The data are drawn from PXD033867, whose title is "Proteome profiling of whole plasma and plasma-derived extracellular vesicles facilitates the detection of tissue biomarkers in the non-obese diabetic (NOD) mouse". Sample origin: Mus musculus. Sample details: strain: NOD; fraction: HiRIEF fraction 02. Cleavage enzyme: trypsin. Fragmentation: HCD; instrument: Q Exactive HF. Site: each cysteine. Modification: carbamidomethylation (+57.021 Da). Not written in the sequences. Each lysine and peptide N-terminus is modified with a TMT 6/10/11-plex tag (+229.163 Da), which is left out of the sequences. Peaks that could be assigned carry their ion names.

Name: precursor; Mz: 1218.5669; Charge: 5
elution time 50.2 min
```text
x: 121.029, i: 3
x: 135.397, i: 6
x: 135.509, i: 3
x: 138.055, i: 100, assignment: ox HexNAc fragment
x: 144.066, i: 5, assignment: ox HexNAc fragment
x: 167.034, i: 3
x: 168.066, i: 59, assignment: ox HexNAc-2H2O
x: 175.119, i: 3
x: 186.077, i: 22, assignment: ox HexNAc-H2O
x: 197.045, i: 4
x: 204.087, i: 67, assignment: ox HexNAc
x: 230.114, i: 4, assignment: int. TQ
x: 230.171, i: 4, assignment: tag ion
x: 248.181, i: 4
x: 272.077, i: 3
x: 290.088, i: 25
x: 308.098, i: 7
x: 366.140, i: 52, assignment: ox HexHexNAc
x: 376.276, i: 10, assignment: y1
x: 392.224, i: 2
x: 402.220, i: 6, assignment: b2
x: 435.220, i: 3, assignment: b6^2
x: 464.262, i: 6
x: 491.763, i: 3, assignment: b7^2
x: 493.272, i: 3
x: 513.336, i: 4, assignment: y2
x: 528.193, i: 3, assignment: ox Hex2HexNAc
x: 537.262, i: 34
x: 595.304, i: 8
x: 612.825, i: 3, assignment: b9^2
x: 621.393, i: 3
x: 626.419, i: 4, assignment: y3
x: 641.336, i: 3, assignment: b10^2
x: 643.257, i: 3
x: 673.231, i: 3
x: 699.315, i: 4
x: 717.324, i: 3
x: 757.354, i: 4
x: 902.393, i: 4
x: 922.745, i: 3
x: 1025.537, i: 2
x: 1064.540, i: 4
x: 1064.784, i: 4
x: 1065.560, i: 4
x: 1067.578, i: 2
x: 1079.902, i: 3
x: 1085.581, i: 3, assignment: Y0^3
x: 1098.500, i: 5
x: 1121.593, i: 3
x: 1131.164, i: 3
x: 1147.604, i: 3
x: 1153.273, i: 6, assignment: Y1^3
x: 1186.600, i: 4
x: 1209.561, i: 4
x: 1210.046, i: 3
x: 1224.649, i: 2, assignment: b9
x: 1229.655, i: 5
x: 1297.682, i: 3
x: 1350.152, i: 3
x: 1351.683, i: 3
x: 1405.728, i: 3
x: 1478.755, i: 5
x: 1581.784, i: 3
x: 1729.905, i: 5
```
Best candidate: GDTHTQILEGLQFNLTQTSEADIHK, glycosylated (about 2832 Da of glycan, composition uncertain), taking the precursor as the M+2 isotope peak
Reliability: 90%
Observed mass: 6087.798 Da